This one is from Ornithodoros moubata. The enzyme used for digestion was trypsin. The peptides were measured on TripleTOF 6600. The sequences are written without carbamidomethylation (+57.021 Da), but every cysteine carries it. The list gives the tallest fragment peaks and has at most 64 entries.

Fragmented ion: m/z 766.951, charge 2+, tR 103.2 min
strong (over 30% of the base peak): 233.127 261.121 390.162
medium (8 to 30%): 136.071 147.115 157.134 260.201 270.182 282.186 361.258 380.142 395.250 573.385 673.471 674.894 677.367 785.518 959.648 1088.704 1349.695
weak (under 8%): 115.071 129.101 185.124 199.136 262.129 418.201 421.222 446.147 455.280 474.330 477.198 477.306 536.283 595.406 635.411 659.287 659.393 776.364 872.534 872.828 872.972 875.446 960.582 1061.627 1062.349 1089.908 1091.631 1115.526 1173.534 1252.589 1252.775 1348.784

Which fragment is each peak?
147.115 = y1, 260.201 = y2, 361.258 = y3, 474.330 = y4, 573.385 = y5, 959.648 = y9, 1088.704 = y10, 1348.784 = y12, 674.894 = y12²⁺, 185.124 = b2, 282.186 = b3, 129.101 = y1-H2O, 157.134 = a2, 477.198 = internal-PYES

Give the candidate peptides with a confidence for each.
ALPYESSLVVLTLK (prob. 99%)

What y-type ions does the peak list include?
y1, y2, y3, y4, y5, y9, y10 and y12.